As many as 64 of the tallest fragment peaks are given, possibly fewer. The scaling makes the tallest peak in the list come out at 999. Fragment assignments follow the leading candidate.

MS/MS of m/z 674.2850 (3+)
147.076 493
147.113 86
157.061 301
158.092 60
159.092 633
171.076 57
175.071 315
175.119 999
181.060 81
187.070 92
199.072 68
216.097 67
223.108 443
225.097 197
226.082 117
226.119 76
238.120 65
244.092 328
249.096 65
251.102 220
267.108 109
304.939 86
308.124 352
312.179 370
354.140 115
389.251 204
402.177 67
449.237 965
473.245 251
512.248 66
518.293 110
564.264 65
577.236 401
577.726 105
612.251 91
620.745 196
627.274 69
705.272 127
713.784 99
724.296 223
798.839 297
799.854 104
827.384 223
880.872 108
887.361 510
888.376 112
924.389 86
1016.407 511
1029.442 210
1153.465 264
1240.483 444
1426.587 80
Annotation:
175.12 y1
312.18 y2
449.24 y3
564.26 y4
724.30 y5
887.36 y6
1016.41 y7
1153.47 y8
577.24 y8(2+)
1240.48 y9
620.75 y9(2+)
1426.59 y10
713.78 y10(2+)
798.84 y12(2+)
175.07 b2
158.09 y1-NH3
354.14 y5-NH3(2+)
705.27 y10-NH3(2+)
157.06 b2-H2O
244.09 b3-H2O
147.08 a2
223.11 int. SY-CO
225.10 int. SH
249.10 int. HE-H2O
251.10 int. SY
267.11 int. HE
308.12 int. SYG
159.09 imm. W
Top candidate: SSSYGLWSHEYC(cam)DHHR
Confidence: very strong
Other contenders: nothing close
Mods: carbamidomethylation on C12
Theoretical neutral mass: 2019.8282 Da
Error: +2.5 ppm
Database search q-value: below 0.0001
Protein match: Uncharacterized protein (DPMN_096577, A0A9D4R4L2)
Protein positions: 41-56
Neutral mass: 2019.833 Da

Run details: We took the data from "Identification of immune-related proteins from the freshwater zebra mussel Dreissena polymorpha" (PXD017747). The sample was taken from Dreissena polymorpha. The proteins underwent trypsin digestion. The peptides were measured on Q Exactive HF.